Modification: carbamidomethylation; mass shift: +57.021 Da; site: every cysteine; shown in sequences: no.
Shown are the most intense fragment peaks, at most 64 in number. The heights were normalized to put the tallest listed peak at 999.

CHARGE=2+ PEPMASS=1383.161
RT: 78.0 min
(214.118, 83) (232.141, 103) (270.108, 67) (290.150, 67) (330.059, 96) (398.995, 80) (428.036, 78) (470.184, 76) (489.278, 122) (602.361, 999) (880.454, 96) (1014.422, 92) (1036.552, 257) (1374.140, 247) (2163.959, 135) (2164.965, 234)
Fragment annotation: 232.141 -> y2, 489.278 -> y5, 602.361 -> y6, 880.454 -> y8, 1036.552 -> y9, 2163.959 -> b18, 470.184 -> b5-H2O, 1374.140 -> prec-H2O 2+, 2164.965 -> b18 iso1
Interpretation: EAAESLFENLFFSEDRYDLSAVGR, low

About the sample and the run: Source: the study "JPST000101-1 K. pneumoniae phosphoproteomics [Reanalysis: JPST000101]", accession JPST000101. The sample material stems from Klebsiella pneumoniae. Conditions of this sample: extract: phosphopeptide enrichment. The proteins underwent trypsin digestion. The spectra were recorded on TripleTOF 5600.